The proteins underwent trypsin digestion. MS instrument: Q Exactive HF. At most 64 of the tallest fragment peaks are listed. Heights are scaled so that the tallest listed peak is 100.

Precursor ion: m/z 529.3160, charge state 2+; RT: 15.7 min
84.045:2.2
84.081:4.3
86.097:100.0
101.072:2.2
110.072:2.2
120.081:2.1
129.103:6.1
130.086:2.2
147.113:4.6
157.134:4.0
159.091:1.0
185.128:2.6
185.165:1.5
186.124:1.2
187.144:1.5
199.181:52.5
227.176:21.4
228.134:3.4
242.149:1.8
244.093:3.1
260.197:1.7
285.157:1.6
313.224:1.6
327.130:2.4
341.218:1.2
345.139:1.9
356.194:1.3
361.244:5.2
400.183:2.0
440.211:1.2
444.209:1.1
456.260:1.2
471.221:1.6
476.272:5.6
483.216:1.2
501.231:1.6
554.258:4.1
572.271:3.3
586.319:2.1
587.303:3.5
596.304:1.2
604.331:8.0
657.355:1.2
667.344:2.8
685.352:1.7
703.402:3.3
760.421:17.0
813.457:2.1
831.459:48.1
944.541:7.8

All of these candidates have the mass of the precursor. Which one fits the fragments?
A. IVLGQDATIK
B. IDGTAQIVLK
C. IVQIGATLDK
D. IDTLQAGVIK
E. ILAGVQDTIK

The answer is E. b and y ions matched to peaks: 4 for A, 3 for B, 5 for C, 3 for D and 10 for E.

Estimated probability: 99%
Fragment annotation: 84.05 = imm(Q-NH3); 84.08 = imm(K-NH3); 86.10 = imm(L/I); 101.07 = imm(Q); 129.10 = y1-H2O; 130.09 = y1-NH3; 147.11 = y1; 157.13 = int(LA-CO); 185.13 = int(LA); 199.18 = a2; 227.18 = b2; 228.13 = int(VQ); 242.15 = int(LAG); 244.09 = int(QD); 260.20 = y2; 285.16 = int(GVQ); 327.13 = int(QDT-H2O); 341.22 = int(LAGV); 345.14 = int(QDT); 356.19 = int(AGVQ); 361.24 = y3; 400.18 = int(GVQD); 444.21 = int(VQDT); 476.27 = y4; 586.32 = y5-H2O; 587.30 = y5-NH3; 604.33 = y5; 703.40 = y6; 760.42 = y7; 831.46 = y8; 944.54 = y9